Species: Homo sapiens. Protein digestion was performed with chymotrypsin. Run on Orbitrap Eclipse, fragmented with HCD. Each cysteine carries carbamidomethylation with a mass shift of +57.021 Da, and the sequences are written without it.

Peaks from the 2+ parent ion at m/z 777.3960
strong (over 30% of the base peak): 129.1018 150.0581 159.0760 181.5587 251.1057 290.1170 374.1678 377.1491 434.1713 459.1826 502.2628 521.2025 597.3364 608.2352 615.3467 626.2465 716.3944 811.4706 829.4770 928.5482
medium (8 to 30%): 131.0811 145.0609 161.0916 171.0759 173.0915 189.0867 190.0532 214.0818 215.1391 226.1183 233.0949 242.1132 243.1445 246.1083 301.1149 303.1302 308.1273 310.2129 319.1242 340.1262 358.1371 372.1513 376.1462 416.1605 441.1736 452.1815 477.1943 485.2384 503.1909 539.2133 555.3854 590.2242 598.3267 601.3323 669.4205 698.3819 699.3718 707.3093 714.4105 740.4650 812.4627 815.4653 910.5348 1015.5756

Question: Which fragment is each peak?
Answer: 150.06 [y1] | 251.11 [y2] | 308.13 [y3] | 452.18 [y5] | 539.21 [y6] | 626.25 [y7] | 189.09 [b2] | 374.17 [b4] | 502.26 [b5] | 615.35 [b6] | 716.39 [b7] | 829.48 [b8] | 928.55 [b9] | 1015.58 [b10] | 233.09 [y2-H2O] | 290.12 [y3-H2O] | 377.15 [y4-H2O] | 434.17 [y5-H2O] | 521.20 [y6-H2O] | 608.24 [y7-H2O] | 707.31 [y8-H2O] | 171.08 [b2-H2O] | 242.11 [b3-H2O] | 485.24 [b5-NH3] | 597.34 [b6-H2O] | 698.38 [b7-H2O] | 699.37 [b7-NH3] | 811.47 [b8-H2O] | 910.53 [b9-H2O] | 161.09 [a2] | 131.08 [internal SA-CO] | 145.06 [internal SG] | 159.08 [internal SA] | 215.14 [internal IT] | 243.14 [internal NK] | 246.11 [internal SGT] | 303.13 [internal GSGT] | 319.12 [internal SSGS]

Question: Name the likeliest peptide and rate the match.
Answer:
1. TSANKITLVSSGSGTM (0.99)

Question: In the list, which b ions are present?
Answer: b2, b4, b5, b6, b7, b8, b9 and b10.

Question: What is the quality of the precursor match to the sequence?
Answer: The error is +0.5 ppm, given a calculated m/z of 777.3956.